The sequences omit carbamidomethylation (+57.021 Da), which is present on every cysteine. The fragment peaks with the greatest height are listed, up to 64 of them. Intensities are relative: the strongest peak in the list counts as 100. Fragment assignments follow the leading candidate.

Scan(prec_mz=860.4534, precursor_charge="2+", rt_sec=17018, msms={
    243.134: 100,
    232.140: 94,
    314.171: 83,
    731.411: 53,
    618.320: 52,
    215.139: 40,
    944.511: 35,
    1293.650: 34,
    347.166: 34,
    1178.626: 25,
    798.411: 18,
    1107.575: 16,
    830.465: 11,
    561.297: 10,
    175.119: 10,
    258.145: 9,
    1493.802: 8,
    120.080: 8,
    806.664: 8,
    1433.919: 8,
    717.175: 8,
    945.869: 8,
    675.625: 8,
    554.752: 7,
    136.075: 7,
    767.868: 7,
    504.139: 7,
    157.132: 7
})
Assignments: 175.119 = y1 | 232.140 = y2 | 347.166 = y3 | 561.297 = y5 | 618.320 = y6 | 731.411 = y7 | 830.465 = y8 | 944.511 = y9 | 1107.575 = y10 | 1178.626 = y11 | 1293.650 = y12 | 243.134 = b2 | 314.171 = b3 | 215.139 = a2 | 136.075 = immonium Y
Peptide candidates:
* IEALDAYNVIGTIN[Deamidated]GR (prob. 90%)
Mods: deamidation on N14; Elemental formula: C75H122N20O26; Monoisotopic mass: 1718.8839 Da; Precursor error: +4.8 ppm; Matched intensity: 84%; Bonds covered: 13 of 15; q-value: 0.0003; Protein match: glutamate carboxypeptidase II (TRIADDRAFT_64334, B3SAI0)

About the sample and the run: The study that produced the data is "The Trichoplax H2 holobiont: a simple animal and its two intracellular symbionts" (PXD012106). Origin (species): Trichoplax sp. H2. The sample: material: whole animals. The protease used was trypsin. Run on Q Exactive, fragmented with HCD.